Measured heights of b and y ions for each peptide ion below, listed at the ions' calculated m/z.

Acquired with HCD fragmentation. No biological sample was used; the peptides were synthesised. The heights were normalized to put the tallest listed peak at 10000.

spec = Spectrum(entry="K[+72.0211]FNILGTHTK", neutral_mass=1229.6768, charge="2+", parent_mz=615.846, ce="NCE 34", Mz=np.array([883.4996,656.3726,462.2347,543.2885,348.1918,1030.5680,769.4567,385.2194,575.3188,248.1605,486.2671,147.1128,688.4028,983.5309,1084.5786,846.4720,745.4243]), intensity=np.array([10000,7622,6406,5894,4802,3828,3311,2673,2109,1525,1118,938,224,196,128,87,53]), ion=["y8","y6","b3","y5","b2","y9","y7","y3","b4","y2","y4","y1","b5","b8","b9","b7","b6"])

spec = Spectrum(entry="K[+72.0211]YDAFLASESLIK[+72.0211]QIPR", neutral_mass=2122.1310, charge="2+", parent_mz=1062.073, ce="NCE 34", Mz=np.array([1313.7423,1242.7052,1426.8264,479.2137,1026.6306,272.1717,1573.8948,713.4304,1155.6732,826.5145,550.2507,513.3143,1759.9589,364.1867,175.1190,1644.9319,939.5986,385.2558,697.3192,810.4033,1923.0222,881.4404,657.3748,968.4724]), intensity=np.array([10000,7222,5781,4875,3489,3176,2734,2668,2106,1544,1538,1516,1443,1301,1252,1026,1012,859,718,416,241,204,159,115]), ion=["y11","y10","y12","b3","y8","y2","y13","y5","y9","y6","b4","y4","y15","b2","y1","y14","y7","y3","b5","b6","y16","b7","y11 2+","b8"])

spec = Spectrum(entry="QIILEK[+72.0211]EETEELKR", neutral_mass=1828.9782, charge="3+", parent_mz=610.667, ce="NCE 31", Mz=np.array([175.1190,738.3831,617.3197,775.4308,681.8410,904.4734,794.9250,1033.5160,674.3832,545.3406,416.2980,242.1499,517.2617,388.2191,1233.6321,303.2139,337.6952,355.2340,452.7404,1362.6747,1475.7588,152.1106,797.4767,828.4406,208.6526,851.4671,1055.5619]), intensity=np.array([10000,9150,6689,6172,5825,4780,4351,3757,3516,2815,2671,2245,2225,1864,1803,1707,1357,826,778,576,298,294,236,213,143,124,103]), ion=["y1","y11 2+","y9 2+","y6","y10 2+","y7","y12 2+","y8","y5","y4","y3","b2","y8 2+","y6 2+","y9","y2","y5 2+","b3","y7 2+","y10","y11","y2 2+","b6","b13 2+","y3 2+","y13 2+","b8"])

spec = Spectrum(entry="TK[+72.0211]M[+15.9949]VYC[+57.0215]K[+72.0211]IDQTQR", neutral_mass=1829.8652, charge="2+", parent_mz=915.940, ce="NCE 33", Mz=np.array([302.1711,532.2838,647.3107,449.2065,760.3948,175.1190,303.1775,960.5109,404.2252,548.2748,711.3382]), intensity=np.array([10000,4036,3896,3450,3120,2859,2695,2006,1760,1465,321]), ion=["b2","y4","y5","b3","y6","y1","y2","y7","y3","b4","b5"])

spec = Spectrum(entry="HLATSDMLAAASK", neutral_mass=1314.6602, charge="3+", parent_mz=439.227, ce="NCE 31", Mz=np.array([447.2562,625.2940,756.3345,560.3402,251.1503,234.1448,376.2191,305.1819,147.1128,322.1874,691.3807,423.2350,435.2129,224.1317,869.4186,280.6738,510.2671,212.1212,470.7315,506.2500,806.4077,346.1940,940.4557,378.6709,541.7686,893.4397]), intensity=np.array([10000,6196,4893,4314,3821,3462,3149,2610,1606,1105,839,651,546,523,473,330,293,260,249,243,139,132,96,82,28,23]), ion=["y5","b6","b7","y6","b2","y2","y4","y3","y1","b3","y7","b4","b8 2+","y5 2+","b8","y6 2+","b5","b4 2+","b9 2+","b10 2+","y8","y7 2+","b9","b7 2+","b11 2+","y9"])

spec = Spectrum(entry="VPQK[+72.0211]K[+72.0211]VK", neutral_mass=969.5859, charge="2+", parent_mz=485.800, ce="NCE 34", Mz=np.array([436.2660,871.5247,646.4134,774.4720,725.4192,147.1128,446.2973,246.1812,197.1284,387.7396,525.3031,325.1870,824.4876]), intensity=np.array([10000,1973,1661,1637,617,614,561,263,259,119,104,57,54]), ion=["y6 2+","y6","y4","y5","b5","y1","y3","y2","b2","y5 2+","b4","b3","b6"])

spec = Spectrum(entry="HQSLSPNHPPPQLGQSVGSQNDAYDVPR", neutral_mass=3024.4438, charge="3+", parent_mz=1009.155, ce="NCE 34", Mz=np.array([901.4275,266.1248,371.2401,1221.5494,720.3675,1063.0190,272.1717,1014.4927,764.3686,553.2729,175.1190,1407.6499,1592.7300,451.2174,949.4374,1320.6179,353.1568,486.2671,466.2408,1535.7085,1380.6704,660.8258,650.3256,649.3304,745.8786]), intensity=np.array([10000,9902,9004,8931,7168,7065,5483,5044,4314,3862,3823,2783,2563,1920,1821,1759,1418,1393,1351,1307,1097,1094,1080,1031,891]), ion=["b8","b2","y3","y11","y6","y20 2+","y2","y19 2+","b7","b5","y1","y13","y15","b8 2+","y8","y12","b3","y4","b4","y14","y26 2+","b12 2+","b6","y5","b14 2+"])

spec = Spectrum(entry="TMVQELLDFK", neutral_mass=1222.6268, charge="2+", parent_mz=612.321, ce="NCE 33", Mz=np.array([233.0954,991.5459,294.1812,764.4189,892.4775,409.2082,522.2922,635.3763,147.1128,332.1638,1122.5863,589.2650,460.2224]), intensity=np.array([10000,8228,6772,4456,3784,3228,2593,2585,2401,2347,353,255,145]), ion=["b2","y8","y2","y6","y7","y3","y4","y5","y1","b3","y9","b5","b4"])

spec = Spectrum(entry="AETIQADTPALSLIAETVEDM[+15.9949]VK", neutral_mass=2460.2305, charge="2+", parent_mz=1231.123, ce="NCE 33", Mz=np.array([302.1347,201.0870,508.2436,1037.4819,147.1128,1631.8561,393.2166,837.4022,415.2187,614.3144]), intensity=np.array([10000,7686,3218,3179,2534,2242,2169,1835,1772,1171]), ion=["b3","b2","y4","y9","y1","y15","y3","y7","b4","b6"])